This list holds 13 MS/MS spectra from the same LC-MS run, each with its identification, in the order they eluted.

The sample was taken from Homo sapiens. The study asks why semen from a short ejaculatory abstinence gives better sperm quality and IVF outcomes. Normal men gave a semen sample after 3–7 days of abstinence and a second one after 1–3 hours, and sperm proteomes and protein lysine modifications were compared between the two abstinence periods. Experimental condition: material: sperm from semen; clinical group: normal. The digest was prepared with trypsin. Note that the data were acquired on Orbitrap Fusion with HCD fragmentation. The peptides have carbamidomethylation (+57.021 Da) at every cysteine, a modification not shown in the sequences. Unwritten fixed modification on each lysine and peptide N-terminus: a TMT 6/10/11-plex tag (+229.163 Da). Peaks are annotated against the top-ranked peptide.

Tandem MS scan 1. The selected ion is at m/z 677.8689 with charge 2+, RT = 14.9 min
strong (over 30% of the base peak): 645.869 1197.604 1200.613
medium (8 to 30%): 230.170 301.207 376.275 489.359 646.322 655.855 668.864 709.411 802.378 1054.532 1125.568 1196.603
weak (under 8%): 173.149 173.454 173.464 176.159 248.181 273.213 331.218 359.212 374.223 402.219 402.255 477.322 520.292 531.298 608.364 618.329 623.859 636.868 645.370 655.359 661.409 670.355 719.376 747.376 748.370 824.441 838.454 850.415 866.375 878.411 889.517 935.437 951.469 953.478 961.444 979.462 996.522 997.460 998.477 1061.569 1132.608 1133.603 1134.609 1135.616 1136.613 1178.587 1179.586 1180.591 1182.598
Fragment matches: 230.170 is intact tag | 668.864 is prec-H2O^2 | 376.275 is y1 | 979.462 is b7 | 996.522 is y7 | 850.415 is b6 | 359.212 is b1 | 838.454 is y5 | 719.376 is b5 | 618.329 is b4 | 951.469 is a7 | 331.218 is a1 | 961.444 is b7-H2O
Candidate: ESATTMEK - very likely
Molecular formula: C51[13C]8H101N11[15N]2O20S
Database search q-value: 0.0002

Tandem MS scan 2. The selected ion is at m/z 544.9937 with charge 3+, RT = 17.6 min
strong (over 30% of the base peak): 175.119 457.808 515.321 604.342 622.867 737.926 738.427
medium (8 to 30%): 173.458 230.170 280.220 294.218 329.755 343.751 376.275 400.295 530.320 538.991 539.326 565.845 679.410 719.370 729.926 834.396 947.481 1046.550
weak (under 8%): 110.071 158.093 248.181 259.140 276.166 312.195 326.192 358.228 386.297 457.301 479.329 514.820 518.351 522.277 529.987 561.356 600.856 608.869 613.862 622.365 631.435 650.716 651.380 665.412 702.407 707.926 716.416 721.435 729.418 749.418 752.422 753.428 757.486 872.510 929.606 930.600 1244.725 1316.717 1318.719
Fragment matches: 622.867 is b7^2 | 515.321 is b5^2 | 604.342 is y5 | 175.119 is y1 | 457.808 is b4^2 | 719.370 is y6 | 230.170 is intact tag | 834.396 is y7 | 679.410 is b8^2 | 294.218 is b1^2 | 539.326 is prec-H2O^3 isotope | 729.926 is b9^2 | 343.751 is b2^2 | 947.481 is y8 | 565.845 is b6^2 | 400.295 is b3^2 | 538.991 is prec-H2O^3 | 1046.550 is y9 | 259.140 is y2-NH3 | 158.093 is y1-NH3 | 613.862 is b7-H2O^2 | 1244.725 is b7 | 276.166 is y2
Candidate: KVIDDTNITR - near certain
Molecular formula: C65[13C]8H127N17[15N]2O22
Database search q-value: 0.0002

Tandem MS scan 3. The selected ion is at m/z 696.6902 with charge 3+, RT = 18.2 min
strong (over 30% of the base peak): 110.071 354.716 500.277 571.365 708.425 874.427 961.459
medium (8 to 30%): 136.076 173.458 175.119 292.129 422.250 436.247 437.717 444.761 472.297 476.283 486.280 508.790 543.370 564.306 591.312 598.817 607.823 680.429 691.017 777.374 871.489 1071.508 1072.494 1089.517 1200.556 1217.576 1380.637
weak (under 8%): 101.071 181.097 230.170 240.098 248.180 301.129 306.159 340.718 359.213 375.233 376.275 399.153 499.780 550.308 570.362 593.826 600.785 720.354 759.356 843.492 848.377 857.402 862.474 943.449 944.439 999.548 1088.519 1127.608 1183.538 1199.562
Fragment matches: 874.427 is y8 | 571.365 is b3 | 354.716 is b4^2 | 708.425 is b4 | 961.459 is y9 | 110.071 is immonium H | 500.277 is b6^2 | 1089.517 is y10 | 476.283 is y4 | 136.076 is immonium Y | 472.297 is b2 | 1072.494 is y10-NH3 | 436.247 is b5^2 | 1217.576 is y11 | 564.306 is b7^2 | 871.489 is b5 | 777.374 is y7 | 691.017 is prec-NH3^3 | 1200.556 is y11-NH3 | 175.119 is y1 | 680.429 is a4 | 598.817 is b8-H2O^2 | 1380.637 is y12 | 437.717 is y8^2 | 292.129 is internal YQ | 591.312 is y5 | 607.823 is b8^2 | 1071.508 is y10-H2O | 543.370 is a3 | 359.213 is b1 | 230.170 is intact tag | 999.548 is b6 | 720.354 is y6 | 943.449 is y9-H2O | 843.492 is a5 | 944.439 is y9-NH3 | 399.153 is internal PGED | 1127.608 is b7 | 375.233 is y3 | 1199.562 is y11-H2O | 101.071 is immonium Q | 759.356 is y13^2 | 301.129 is internal HY
Candidate: ELVHYQQSPGEDTSLR - near certain
Molecular formula: C87[13C]4H143N24[15N]O31
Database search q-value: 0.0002

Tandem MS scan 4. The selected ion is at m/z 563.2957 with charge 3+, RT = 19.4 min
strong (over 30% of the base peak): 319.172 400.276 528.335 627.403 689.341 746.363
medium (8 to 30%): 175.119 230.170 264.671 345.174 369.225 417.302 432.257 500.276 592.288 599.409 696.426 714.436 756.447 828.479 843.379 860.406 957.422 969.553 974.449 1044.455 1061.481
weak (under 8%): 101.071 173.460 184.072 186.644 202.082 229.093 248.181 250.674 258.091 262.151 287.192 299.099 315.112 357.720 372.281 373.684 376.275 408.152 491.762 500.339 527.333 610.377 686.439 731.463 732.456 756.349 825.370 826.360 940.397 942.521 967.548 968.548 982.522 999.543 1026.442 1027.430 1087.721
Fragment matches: 528.335 is b3 | 689.341 is y6 | 627.403 is b4 | 746.363 is y7 | 400.276 is b2 | 319.172 is y3 | 432.257 is y4 | 714.436 is b5 | 860.406 is y8 | 592.288 is y5 | 345.174 is y6^2 | 974.449 is y9 | 828.479 is b6 | 1044.455 is y10-NH3 | 957.422 is y9-NH3 | 599.409 is a4 | 1061.481 is y10 | 696.426 is b5-H2O | 175.119 is y1 | 843.379 is y8-NH3 | 230.170 is intact tag | 372.281 is a2 | 942.521 is b7 | 500.339 is a3 | 999.543 is b8 | 287.192 is b1 | 101.071 is immonium Q | 262.151 is y2 | 610.377 is b4-NH3 | 202.082 is internal SN | 315.112 is internal GPC | 373.684 is y7^2 | 258.091 is internal PC | 982.522 is b8-NH3 | 184.072 is internal SN-H2O | 686.439 is a5 | 229.093 is internal NN
Candidate: GIQVSNNGPCLGSR - near certain
Molecular formula: C66[13C]4H119N22[15N]O23S
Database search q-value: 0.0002

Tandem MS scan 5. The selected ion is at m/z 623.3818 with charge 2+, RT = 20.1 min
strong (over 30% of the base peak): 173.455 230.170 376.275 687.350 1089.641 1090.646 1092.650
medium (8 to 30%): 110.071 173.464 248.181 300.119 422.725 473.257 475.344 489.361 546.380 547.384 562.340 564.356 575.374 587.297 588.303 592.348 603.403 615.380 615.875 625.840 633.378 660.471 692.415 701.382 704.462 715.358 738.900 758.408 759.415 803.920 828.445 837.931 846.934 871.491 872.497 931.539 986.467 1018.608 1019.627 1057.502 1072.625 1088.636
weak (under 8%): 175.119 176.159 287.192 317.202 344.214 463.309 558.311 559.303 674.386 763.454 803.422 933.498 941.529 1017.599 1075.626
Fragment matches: 230.170 is intact tag | 376.275 is y1 | 546.380 is y3 | 587.297 is b4 | 489.361 is y2 | 559.303 is a4 | 344.214 is b2 | 287.192 is b1
Candidate: GGNELGLK - very likely
Molecular formula: C49[13C]8H98N12[15N]2O16
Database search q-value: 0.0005

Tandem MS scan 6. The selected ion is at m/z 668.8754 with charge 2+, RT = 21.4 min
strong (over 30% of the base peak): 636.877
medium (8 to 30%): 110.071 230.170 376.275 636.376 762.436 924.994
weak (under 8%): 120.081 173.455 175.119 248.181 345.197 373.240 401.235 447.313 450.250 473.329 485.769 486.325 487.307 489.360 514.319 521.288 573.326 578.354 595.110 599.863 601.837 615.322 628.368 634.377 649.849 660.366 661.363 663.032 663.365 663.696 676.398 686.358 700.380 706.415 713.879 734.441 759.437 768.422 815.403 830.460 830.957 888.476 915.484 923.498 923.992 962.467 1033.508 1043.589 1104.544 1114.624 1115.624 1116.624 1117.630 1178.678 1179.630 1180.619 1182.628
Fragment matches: 636.877 is prec-CH4SO^2 | 230.170 is intact tag | 376.275 is y1 | 676.398 is y4 | 759.437 is y5-CH4SO | 373.240 is a2 | 486.325 is a3 | 514.319 is b3 | 401.235 is b2 | 660.366 is prec-NH3^2
Candidate: GNLM(ox)GGWK - very likely
Molecular formula: C54[13C]8H99N13[15N]2O15S
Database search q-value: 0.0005

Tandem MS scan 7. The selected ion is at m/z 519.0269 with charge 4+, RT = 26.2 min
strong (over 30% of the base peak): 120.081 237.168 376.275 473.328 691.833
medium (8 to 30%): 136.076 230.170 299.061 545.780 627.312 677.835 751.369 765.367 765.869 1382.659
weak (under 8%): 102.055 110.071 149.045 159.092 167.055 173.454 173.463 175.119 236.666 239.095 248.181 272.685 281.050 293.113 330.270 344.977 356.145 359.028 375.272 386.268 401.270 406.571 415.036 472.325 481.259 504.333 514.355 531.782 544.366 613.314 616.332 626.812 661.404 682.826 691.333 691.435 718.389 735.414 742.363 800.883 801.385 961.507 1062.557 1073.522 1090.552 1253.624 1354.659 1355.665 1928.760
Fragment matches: 473.328 is y2 | 691.833 is b8^2 | 120.081 is immonium F | 237.168 is y2^2 | 376.275 is y1 | 545.780 is b6^2 | 627.312 is b7^2 | 765.869 is b9^2 isotope | 765.367 is b9^2 | 136.076 is immonium Y | 1382.659 is b8 | 751.369 is y10^2 | 230.170 is intact tag | 1090.552 is b6 | 102.055 is immonium E | 544.366 is y3 | 481.259 is b5^2 | 801.385 is b10^2 isotope | 691.435 is y4 | 735.414 is b3 | 1253.624 is b7 | 718.389 is b3-NH3 | 1355.665 is a8 isotope | 293.113 is internal EY | 1354.659 is a8 | 800.883 is b10^2 | 272.685 is y3^2 | 159.092 is immonium W | 742.363 is y10-H2O^2 | 1073.522 is b6-NH3 | 1062.557 is a6 | 682.826 is b8-H2O^2 | 961.507 is b5 | 386.268 is b1 | 356.145 is internal PEE
Candidate: RWYPEEYEFAPK - near certain
Molecular formula: C94[13C]8H143N19[15N]2O25
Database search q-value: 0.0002

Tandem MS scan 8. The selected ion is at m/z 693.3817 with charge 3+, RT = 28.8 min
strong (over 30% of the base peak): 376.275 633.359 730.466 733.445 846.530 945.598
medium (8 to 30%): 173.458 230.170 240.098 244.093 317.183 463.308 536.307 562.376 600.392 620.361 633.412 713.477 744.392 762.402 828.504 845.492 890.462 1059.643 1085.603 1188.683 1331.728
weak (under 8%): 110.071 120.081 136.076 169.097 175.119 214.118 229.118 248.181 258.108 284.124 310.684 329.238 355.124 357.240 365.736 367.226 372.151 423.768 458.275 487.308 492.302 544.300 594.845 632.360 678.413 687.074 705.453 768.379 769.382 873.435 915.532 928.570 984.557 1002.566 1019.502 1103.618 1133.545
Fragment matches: 633.359 is y3 | 846.530 is b5 | 733.445 is b4 | 376.275 is y1 | 945.598 is b6 | 620.361 is b3 | 317.183 is y3^2 | 536.307 is y2 | 762.402 is y4 | 230.170 is intact tag | 1059.643 is b7 | 890.462 is y5 | 244.093 is internal NE | 744.392 is y4-H2O | 1188.683 is b8 | 240.098 is internal EQ-H2O | 258.108 is internal EQ | 1133.545 is y7 | 492.302 is b2 | 329.238 is b1 | 873.435 is y5-NH3 | 705.453 is a4 | 372.151 is internal NEQ | 214.118 is internal VN | 136.076 is immonium Y | 928.570 is b6-NH3 | 1019.502 is y6
Candidate: VYQLLVNEQEPCK - near certain
Molecular formula: C87[13C]8H154N20[15N]2O27S
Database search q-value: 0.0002

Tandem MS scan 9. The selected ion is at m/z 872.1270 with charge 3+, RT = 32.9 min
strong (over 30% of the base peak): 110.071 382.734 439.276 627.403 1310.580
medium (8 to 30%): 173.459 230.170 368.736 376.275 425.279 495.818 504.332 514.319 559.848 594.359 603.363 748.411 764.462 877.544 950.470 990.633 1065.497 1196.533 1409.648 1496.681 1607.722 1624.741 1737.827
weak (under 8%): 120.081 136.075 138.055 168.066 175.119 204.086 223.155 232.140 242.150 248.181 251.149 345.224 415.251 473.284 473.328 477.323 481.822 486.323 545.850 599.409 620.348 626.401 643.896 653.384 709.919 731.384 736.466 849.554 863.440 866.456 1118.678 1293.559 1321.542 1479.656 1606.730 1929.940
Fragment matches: 382.734 is b5^2 | 627.403 is b4 | 439.276 is b6^2 | 1310.580 is y11 | 110.071 is immonium H | 764.462 is b5 | 1496.681 is y13 | 748.411 is y6 | 950.470 is y8 | 594.359 is b9-H2O^2 | 1065.497 is y9 | 514.319 is b3 | 495.818 is b7^2 | 559.848 is b8^2 | 1196.533 is y10 | 877.544 is b6 | 1409.648 is y12 | 1624.741 is y14 | 603.363 is b9^2 | 1607.722 is y14-NH3 | 230.170 is intact tag | 990.633 is b7 | 1737.827 is y15 | 232.140 is y2 | 736.466 is a5 | 1293.559 is y11-NH3 | 709.919 is b11^2 | 643.896 is b10-H2O^2 | 486.323 is a3 | 620.348 is y5 | 175.119 is y1 | 345.224 is y3 | 599.409 is a4 | 473.284 is y4 | 1479.656 is y13-NH3 | 242.150 is internal LQ | 863.440 is y7 | 866.456 is prec-NH3^3 | 731.384 is y6-NH3 | 120.081 is immonium F | 1606.730 is y14-H2O | 251.149 is internal LH | 849.554 is a6 | 415.251 is b2 | 223.155 is internal LH-CO
Candidate: QGVLHLLQSVNMDSDQFQLGR - near certain
Molecular formula: C110[13C]4H185N32[15N]O35S
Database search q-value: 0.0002

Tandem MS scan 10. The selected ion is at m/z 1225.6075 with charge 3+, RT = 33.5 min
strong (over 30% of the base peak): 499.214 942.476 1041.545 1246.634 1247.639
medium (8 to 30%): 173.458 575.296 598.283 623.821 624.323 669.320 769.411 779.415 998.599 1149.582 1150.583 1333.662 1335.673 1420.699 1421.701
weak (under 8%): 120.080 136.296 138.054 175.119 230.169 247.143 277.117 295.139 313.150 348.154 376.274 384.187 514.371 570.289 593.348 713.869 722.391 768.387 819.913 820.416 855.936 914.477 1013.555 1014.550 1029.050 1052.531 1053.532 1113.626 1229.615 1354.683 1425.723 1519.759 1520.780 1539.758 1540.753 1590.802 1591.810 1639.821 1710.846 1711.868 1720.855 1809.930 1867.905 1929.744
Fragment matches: 1041.545 is b7 | 1247.639 is y11 isotope | 1246.634 is y11 | 499.214 is internal PSQAD | 942.476 is b6 | 769.411 is y6 | 1420.699 is y13 | 1335.673 is b10-H2O | 598.283 is internal PSQADV | 779.415 is b5 | 624.323 is y11^2 isotope | 1333.662 is y12 | 1149.582 is y10 | 623.821 is y11^2 | 575.296 is y10^2 | 722.391 is b4 | 593.348 is b3 | 175.119 is y1 | 1053.532 is y9 isotope | 313.150 is internal PSQ | 384.187 is internal PSQA | 1540.753 is b12 isotope | 1519.759 is y14 | 914.477 is a6 | 1052.531 is y9 | 1591.810 is y15 isotope | 348.154 is internal FEA | 295.139 is internal PSQ-H2O | 1014.550 is a7 isotope | 1539.758 is b12 | 230.169 is intact tag | 277.117 is internal FE | 1229.615 is y11-NH3 | 1013.555 is a7 | 120.080 is immonium F | 1590.802 is y15 | 247.143 is internal VF
Candidate: SYIEGYVPSQADVAVFEAVSSPPPADLCHALR - very likely
Molecular formula: C162[13C]4H253N40[15N]O51S
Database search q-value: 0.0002

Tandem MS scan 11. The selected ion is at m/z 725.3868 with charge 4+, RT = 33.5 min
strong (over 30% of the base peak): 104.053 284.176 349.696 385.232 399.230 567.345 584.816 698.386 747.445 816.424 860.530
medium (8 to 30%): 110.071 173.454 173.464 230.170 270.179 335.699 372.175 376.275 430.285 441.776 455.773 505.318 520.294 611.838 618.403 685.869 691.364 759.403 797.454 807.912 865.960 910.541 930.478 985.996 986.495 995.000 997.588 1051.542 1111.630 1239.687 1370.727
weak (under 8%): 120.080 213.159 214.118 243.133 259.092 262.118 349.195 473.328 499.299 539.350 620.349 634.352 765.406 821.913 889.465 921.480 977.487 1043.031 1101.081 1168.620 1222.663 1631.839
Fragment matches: 349.696 is b4^2 | 567.345 is b3 | 399.230 is b5^2 | 284.176 is b3^2 | 747.445 is y4 | 698.386 is b4 | 860.530 is y5 | 584.816 is b8^2 | 816.424 is y11^2 | 104.053 is immonium M | 455.773 is b6^2 | 797.454 is b5 | 995.000 is y14^2 | 520.294 is b7^2 | 505.318 is y2 | 376.275 is y1 | 618.403 is y3 | 997.588 is y6 | 865.960 is y12^2 | 1111.630 is y7 | 1051.542 is y15^2 | 759.403 is y10^2 | 930.478 is y13^2 | 1239.687 is y8 | 685.869 is y9^2 | 986.495 is y14-NH3^2 | 110.071 is immonium H | 1370.727 is y9 | 430.285 is b2 | 807.912 is y11-NH3^2 | 611.838 is y8-NH3^2 | 910.541 is b6 | 230.170 is intact tag | 372.175 is internal IEE | 691.364 is b10^2 | 985.996 is y14-H2O^2 | 620.349 is y8^2 | 539.350 is a3 | 921.480 is y13-H2O^2 | 214.118 is internal VN | 243.133 is internal IE | 1043.031 is y15-NH3^2 | 634.352 is b9^2 | 821.913 is b12-NH3^2 | 1101.081 is y16^2 | 1222.663 is y8-NH3 | 1168.620 is b8 | 259.092 is internal EE | 213.159 is internal VI | 120.080 is immonium F | 1631.839 is y11 | 499.299 is y6^2 | 262.118 is internal NF
Candidate: ISHMVIEEVNFMQNHLEIEK - near certain
Molecular formula: C123[13C]8H210N30[15N]2O37S2
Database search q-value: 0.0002

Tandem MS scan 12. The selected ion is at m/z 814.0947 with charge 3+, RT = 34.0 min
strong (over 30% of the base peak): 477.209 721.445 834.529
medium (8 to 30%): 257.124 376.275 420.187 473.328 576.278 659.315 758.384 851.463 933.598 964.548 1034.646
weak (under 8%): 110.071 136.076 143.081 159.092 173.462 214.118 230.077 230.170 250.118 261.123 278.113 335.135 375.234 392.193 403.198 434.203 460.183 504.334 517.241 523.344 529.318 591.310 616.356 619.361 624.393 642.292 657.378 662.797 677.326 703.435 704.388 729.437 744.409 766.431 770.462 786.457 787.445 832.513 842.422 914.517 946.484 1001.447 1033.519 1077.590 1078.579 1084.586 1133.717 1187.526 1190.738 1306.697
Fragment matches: 376.275 is y1 | 230.170 is intact tag | 1084.586 is b8 | 770.462 is b5 | 504.334 is y3 | 657.378 is b4 | 766.431 is y5 | 619.361 is y4
Candidate: VQEAIQEGIASATM(ox)FDGAK - very likely
Molecular formula: C100[13C]8H176N24[15N]2O35S
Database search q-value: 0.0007
Apparently also in the isolation window: IADSIGCSTNNILFLTDVTR/3 at m/z 813.76, with 375.234 is y3 | 529.318 is b3 | 591.310 is y5 | 616.356 is b4 | 729.437 is b5 | 786.457 is b6 | 851.463 is y7 | 946.484 is b7 | 964.548 is y8 | 1033.519 is b8

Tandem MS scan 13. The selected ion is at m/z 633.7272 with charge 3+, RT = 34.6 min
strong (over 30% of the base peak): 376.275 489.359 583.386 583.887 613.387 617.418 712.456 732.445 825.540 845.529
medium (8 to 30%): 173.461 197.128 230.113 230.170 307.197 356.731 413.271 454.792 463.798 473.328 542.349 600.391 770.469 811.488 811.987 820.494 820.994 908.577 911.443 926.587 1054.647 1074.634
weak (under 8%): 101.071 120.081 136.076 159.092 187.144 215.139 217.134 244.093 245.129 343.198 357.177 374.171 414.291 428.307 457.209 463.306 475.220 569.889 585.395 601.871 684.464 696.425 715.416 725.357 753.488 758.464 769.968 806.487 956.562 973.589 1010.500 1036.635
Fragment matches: 712.456 is b5 | 376.275 is y1 | 732.445 is y4 | 613.387 is b4 | 825.540 is b6 | 489.359 is y2 | 617.418 is y3 | 845.529 is y5 | 230.113 is internal TQ | 600.391 is y3-NH3 | 926.587 is b7 | 230.170 is intact tag | 542.349 is b3 | 197.128 is internal LT-H2O | 1054.647 is b8 | 908.577 is b7-H2O | 1074.634 is y7 | 973.589 is y6 | 715.416 is y4-NH3 | 101.071 is immonium Q | 215.139 is internal LT | 1036.635 is b8-H2O | 585.395 is a4 | 428.307 is b2 | 956.562 is y6-NH3 | 357.177 is internal QID | 343.198 is internal LTQ | 684.464 is a5 | 244.093 is internal DQ | 187.144 is internal LT-CO
Candidate: VVNAVLTQIDQIK - near certain
Molecular formula: C80[13C]8H153N19[15N]2O24
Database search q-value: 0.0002